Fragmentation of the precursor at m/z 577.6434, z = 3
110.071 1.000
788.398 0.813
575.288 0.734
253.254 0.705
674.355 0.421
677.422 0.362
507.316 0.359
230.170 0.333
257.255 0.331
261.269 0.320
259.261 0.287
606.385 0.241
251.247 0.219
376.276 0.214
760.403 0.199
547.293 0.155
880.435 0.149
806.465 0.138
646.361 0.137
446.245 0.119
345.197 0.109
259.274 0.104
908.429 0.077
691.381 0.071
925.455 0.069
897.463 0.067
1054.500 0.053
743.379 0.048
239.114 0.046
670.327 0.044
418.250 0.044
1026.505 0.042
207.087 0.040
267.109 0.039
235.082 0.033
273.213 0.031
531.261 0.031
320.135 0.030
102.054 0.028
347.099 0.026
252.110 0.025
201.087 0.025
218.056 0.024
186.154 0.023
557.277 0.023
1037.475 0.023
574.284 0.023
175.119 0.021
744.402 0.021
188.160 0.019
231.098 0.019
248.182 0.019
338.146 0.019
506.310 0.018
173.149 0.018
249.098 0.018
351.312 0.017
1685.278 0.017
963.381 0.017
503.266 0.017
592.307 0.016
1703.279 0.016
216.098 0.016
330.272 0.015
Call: [TMT6plex]-DTEVNHEAVMK[TMT6plex]
Confidence: 0.99
Theoretical neutral mass: 1729.9075 Da; Mass error: +0.5 ppm; Share of listed intensity explained: 68%; Cleavages seen: 10 of 10; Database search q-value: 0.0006; Organism: Mytilus galloprovincialis
Marked peaks:
110.071 1.000 imm(H)
788.398 0.813 b5+
575.288 0.734 b3+
253.254 0.705 ?
674.355 0.421 b4+
677.422 0.362 y4+
507.316 0.359 y2+
230.170 0.333 intact tag
257.255 0.331 ?
261.269 0.320 ?
259.261 0.287 ?
606.385 0.241 y3+
251.247 0.219 ?
376.276 0.214 y1+
760.403 0.199 a5+
547.293 0.155 a3+
880.435 0.149 ?
806.465 0.138 y5+
646.361 0.137 a4+
446.245 0.119 b2+
345.197 0.109 b1+
259.274 0.104 ?
908.429 0.077 b6-NH3+
691.381 0.071 ?
925.455 0.069 b6+
897.463 0.067 a6+
1054.500 0.053 b7+
743.379 0.048 ?
239.114 0.046 int HE-CO
670.327 0.044 ?
418.250 0.044 a2+
1026.505 0.042 a7+
207.087 0.040 ?
267.109 0.039 int HE
235.082 0.033 ?
273.213 0.031 ?
531.261 0.031 ?
320.135 0.030 int HEA-H2O
102.054 0.028 imm(E)
347.099 0.026 ?
252.110 0.025 int NH
201.087 0.025 int EA
218.056 0.024 ?
186.154 0.023 ?
557.277 0.023 b3-H2O+
1037.475 0.023 b7-NH3+
574.284 0.023 ?
175.119 0.021 ?
744.402 0.021 ?
188.160 0.019 ?
231.098 0.019 int TE
248.182 0.019 ?
338.146 0.019 int HEA
506.310 0.018 ?
173.149 0.018 ?
249.098 0.018 int HE-H2O
351.312 0.017 ?
1685.278 0.017 ?
963.381 0.017 ?
503.266 0.017 ?
592.307 0.016 ?
1703.279 0.016 ?
216.098 0.016 ?
330.272 0.015 ?

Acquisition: The sample is from Mytilus galloprovincialis. Recorded for this sample: material: oocytes; multiplexed conditions: seawater control, DMSO 1.5 M, ethylene glycol 1.5 M, each cryoprotectant with flash freezing or monitored slow freezing; fraction: 2. Protein digestion was performed with trypsin. Run on LTQ Orbitrap Elite.